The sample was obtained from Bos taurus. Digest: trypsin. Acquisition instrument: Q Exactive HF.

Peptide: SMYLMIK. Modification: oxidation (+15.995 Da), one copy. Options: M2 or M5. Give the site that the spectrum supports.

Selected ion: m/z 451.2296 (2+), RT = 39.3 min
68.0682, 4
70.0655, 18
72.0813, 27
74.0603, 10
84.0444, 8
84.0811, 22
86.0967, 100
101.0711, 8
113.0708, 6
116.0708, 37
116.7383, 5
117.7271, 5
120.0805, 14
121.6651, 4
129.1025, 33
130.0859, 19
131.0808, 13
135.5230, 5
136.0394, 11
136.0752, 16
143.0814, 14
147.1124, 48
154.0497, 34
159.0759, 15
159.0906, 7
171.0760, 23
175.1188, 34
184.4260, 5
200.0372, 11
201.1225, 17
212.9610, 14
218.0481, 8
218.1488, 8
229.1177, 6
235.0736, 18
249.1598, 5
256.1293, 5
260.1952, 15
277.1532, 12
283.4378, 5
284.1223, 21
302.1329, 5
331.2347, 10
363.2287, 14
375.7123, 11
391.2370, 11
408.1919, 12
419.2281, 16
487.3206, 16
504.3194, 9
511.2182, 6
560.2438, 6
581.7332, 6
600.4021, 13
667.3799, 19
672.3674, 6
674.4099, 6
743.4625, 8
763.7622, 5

The modification resides on M2; written in full, SM[Oxidation]YLMIK. M2 fits b2 at 235.0736, y3 at 391.2370 and y5 at 667.3799; the alternative, M5, fails to.

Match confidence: 99%
Marked peaks:
| m/z | ion |
|---|---|
| 84.0811 | imm K-NH3 |
| 86.0967 | imm L/I |
| 129.1025 | y1-H2O |
| 130.0859 | y1-NH3 |
| 136.0752 | imm Y |
| 147.1124 | y1 |
| 171.0760 | b2-CH4SO |
| 235.0736 | b2 |
| 260.1952 | y2 |
| 391.2370 | y3 |
| 408.1919 | int(YLM) |
| 419.2281 | precursor-CH4SO 2+ |
| 504.3194 | y4 |
| 511.2182 | b4 |
| 667.3799 | y5 |